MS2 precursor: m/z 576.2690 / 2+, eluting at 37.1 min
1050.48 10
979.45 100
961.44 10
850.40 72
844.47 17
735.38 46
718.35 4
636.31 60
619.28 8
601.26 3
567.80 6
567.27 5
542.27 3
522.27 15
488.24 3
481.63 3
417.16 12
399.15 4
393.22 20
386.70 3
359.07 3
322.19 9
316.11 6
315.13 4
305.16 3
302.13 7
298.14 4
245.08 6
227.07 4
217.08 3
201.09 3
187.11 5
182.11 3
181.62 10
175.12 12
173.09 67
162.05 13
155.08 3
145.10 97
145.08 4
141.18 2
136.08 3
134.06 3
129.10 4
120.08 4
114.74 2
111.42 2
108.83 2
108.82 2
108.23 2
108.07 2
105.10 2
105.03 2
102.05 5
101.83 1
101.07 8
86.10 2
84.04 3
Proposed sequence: TAEDVNEAFR - 0.99
Molecular formula: C48H74N14O19
Share of listed intensity explained: 83%
Cleavages seen: 9 of 9
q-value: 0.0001
Measured neutral mass: 1150.523 Da
Specificity: one end was not made by the enzyme
Residues the ladder does not order: none
Interpreted peaks:
y1	175.12
y2	322.19
y3	393.22
y4	522.27
y5	636.31
y6	735.38
y7	850.40
y8	979.45
y9	1050.48
b2	173.09
b3	302.13
b4	417.16
y2-NH3	305.16
y5-NH3	619.28
y6-NH3	718.35
y8-H2O	961.44
b2-H2O	155.08
b4-H2O	399.15
a2	145.10
int(AE)	201.09
int(ED-CO)	217.08
int(ED-H2O)	227.07
int(ED)	245.08
int(NEA)	315.13
int(AED)	316.11
Imm-E-H2O	84.04
Imm-E	102.05
Imm-F	120.08

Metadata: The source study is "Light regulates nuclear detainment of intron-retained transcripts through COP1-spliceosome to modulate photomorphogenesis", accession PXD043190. Sample species: Arabidopsis thaliana. Recorded for this sample: genotype: DCS1 overexpression (YFP tag); treatment: immunoprecipitation bait DCS1 (YFP tag). The protease used was trypsin. Peptides were fragmented with HCD and the spectra were recorded on Orbitrap Fusion.